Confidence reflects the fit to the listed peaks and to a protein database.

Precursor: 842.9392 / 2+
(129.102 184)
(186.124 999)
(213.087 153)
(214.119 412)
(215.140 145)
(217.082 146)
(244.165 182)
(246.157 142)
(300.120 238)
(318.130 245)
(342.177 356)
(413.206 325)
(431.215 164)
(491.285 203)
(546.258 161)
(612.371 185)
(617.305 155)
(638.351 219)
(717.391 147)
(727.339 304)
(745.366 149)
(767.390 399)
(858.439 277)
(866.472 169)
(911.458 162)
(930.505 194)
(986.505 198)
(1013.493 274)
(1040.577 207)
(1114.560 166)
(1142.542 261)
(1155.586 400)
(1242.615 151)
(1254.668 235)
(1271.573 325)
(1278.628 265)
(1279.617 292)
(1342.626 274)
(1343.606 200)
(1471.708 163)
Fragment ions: a2 at 215.140, y2 at 246.157, y5 at 546.258, y6 at 617.305, y7-H2O at 727.339, y7 at 745.366, y8 at 858.439, y9 at 986.505, y10 at 1114.560, y11 at 1242.615
Assignment: LESLQQQLQAANDAR 99%
PTMs: none; Error: +5.8 ppm; Cleavages seen: 8 of 14; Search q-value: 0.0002; Organism: Mus musculus
Further peaks fit a co-eluting peptide: NVQAEEM[+15.9949]VEFSSGLK (2+), giving b2 at 214.119, b3 at 342.177, y5 at 491.285, y6 at 638.351, y7 at 767.390, y9 at 1013.493, y10 at 1142.542, y12 at 1342.626

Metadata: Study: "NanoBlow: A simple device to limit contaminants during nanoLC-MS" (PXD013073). Sample source (organism): Mus musculus. The sample: material: brain tryptic digest; dose: 100 ng peptide injected. Peptides were generated by digestion with trypsin. Instrument: Q Exactive, HCD.